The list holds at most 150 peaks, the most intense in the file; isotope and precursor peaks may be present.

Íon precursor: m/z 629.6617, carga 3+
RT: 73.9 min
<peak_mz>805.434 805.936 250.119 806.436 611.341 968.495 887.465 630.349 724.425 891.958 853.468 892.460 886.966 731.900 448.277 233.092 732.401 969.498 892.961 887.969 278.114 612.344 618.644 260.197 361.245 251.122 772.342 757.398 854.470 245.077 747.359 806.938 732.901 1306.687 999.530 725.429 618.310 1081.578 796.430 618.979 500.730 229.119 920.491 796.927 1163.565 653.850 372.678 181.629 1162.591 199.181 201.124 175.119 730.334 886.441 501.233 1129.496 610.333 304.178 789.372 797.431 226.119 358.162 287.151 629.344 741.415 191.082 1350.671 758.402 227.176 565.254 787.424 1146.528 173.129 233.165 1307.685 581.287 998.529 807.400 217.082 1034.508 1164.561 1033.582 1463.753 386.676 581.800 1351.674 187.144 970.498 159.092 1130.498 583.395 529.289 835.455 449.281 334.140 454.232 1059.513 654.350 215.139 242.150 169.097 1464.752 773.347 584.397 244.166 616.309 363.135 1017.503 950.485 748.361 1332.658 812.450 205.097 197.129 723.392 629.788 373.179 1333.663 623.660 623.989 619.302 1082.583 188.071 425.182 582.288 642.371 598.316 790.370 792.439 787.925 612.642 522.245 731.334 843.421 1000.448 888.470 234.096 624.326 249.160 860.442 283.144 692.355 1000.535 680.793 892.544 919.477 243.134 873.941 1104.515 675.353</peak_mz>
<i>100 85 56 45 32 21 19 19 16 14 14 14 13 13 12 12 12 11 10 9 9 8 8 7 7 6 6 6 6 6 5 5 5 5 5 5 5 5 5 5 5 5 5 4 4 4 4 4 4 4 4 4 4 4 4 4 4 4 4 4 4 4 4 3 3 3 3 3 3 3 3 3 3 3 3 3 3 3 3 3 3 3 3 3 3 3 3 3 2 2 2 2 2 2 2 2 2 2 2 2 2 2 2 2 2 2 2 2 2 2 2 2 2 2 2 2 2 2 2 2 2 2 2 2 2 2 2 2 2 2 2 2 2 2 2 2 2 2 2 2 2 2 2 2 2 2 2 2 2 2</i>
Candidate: NYFRPQIDELYSTIK
Reliability: confident, 99%
PTMs: none
Elemental formula: C87H131N21O26
Precursor mass error: +3.1 ppm
Explained intensity: 68%
Backbone bonds with an ion: 12 of 14
Precursor neutral mass: 1885.963 Da
Stretches of unproven order: P5-Q6, I14-K15
Annotated peaks: {"260.197": "y2 +IK", "361.245": "y3 +T", "448.277": "y4 +S", "611.341": "y5 +Y", "724.425": "y6 +L", "853.468": "y7 +E", "968.495": "y8 +D", "1081.578": "y9 +I", "1306.687": "y11 +PQ", "653.850": "y11 2+", "731.900": "y12 2+ +R", "805.434": "y13 2+ +F", "886.966": "y14 2+ +Y", "278.114": "b2 +NY", "425.182": "b3 +F", "581.287": "b4 +R", "919.477": "b7 +PQI", "1034.508": "b8 +D", "835.455": "y7-H2O", "950.485": "y8-H2O", "723.392": "y12-NH3 2+", "796.430": "y13-H2O 2+", "789.372": "b6-NH3", "1146.528": "b9-NH3", "250.119": "a2", "623.660": "precursor-H2O 3+", "187.144": "internal-TI-CO", "197.129": "internal-TI-H2O", "201.124": "internal-ID-CO", "215.139": "internal-TI", "217.082": "internal-DE-CO", "226.119": "internal-PQ", "229.119": "internal-ID", "242.150": "internal-QI", "243.134": "internal-EL", "245.077": "internal-DE", "304.178": "internal-FR", "358.162": "internal-IDE", "454.232": "internal-PQID", "529.289": "internal-FRPQ", "251.122": "a2 isotope", "449.281": "y4 isotope", "582.288": "b4 isotope", "612.344": "y5 isotope", "623.989": "precursor-H2O 3+ isotope", "624.326": "precursor-H2O 3+ 2nd isotope", "654.350": "y11 2+ isotope", "725.429": "y6 isotope", "732.401": "y12 2+ isotope", "732.901": "y12 2+ 2nd isotope", "790.370": "b6-NH3 isotope", "796.927": "y13-H2O 2+ isotope", "797.431": "y13-H2O 2+ 2nd isotope", "805.936": "y13 2+ isotope", "806.436": "y13 2+ 2nd isotope", "806.938": "y13 2+ 3rd isotope", "854.470": "y7 isotope", "887.465": "y14 2+ isotope", "887.969": "y14 2+ 2nd isotope", "888.470": "y14 2+ 3rd isotope", "969.498": "y8 isotope", "970.498": "y8 2nd isotope", "1082.583": "y9 isotope", "1307.685": "y11 isotope"}

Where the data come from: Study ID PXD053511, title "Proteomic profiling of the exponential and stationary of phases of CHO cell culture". Organism of origin: Cricetulus griseus. Experimental condition: strain: CHO-K1GS (non-antibody producing); material: cell pellet; medium: CD FortiCHO with 4 mM L-glutamine; treatment: cycloheximide before harvest; dose: 100 µg/ml for 5 min; time: 96 h (exponential phase). Cleavage enzyme: trypsin. Run on Orbitrap Eclipse, fragmented with HCD.